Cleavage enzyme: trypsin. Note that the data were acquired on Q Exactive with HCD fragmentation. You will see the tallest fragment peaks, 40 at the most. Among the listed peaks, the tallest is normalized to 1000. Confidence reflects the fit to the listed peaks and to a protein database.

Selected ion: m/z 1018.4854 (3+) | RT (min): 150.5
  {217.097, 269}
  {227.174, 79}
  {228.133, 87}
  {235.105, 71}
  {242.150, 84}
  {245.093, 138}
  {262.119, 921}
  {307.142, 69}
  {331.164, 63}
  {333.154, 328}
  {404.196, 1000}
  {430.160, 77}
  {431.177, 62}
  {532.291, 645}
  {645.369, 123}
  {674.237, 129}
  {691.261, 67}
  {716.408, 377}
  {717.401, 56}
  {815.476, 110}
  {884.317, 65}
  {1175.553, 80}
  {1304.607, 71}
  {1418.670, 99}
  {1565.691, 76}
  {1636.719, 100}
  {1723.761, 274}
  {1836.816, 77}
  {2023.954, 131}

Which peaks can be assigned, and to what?
internal-VQ at 228.133, internal-QI at 242.150, b2-NH3 at 245.093, b2 at 262.119, y2 at 307.142, b3 at 333.154, y3 at 404.196, y4 at 532.291, y5 at 645.369, b6-NH3 at 674.237, b6 at 691.261, y6 at 716.408, y7 at 815.476, y11 at 1304.607, y12 at 1418.670, y13 at 1565.691, y14 at 1636.719, y15 at 1723.761

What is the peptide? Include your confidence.
FNANEDVQISVISAM[+15.9949]NEEC[+57.0215]AVAIKPC[+57.0215]K
Estimated probability: 0.99
Other possibilities: none

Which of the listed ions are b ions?
b2, b3 and b6.

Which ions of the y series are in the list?
y2, y3, y4, y5, y6, y7, y11, y12, y13, y14 and y15.

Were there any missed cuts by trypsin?
The peptide contains none.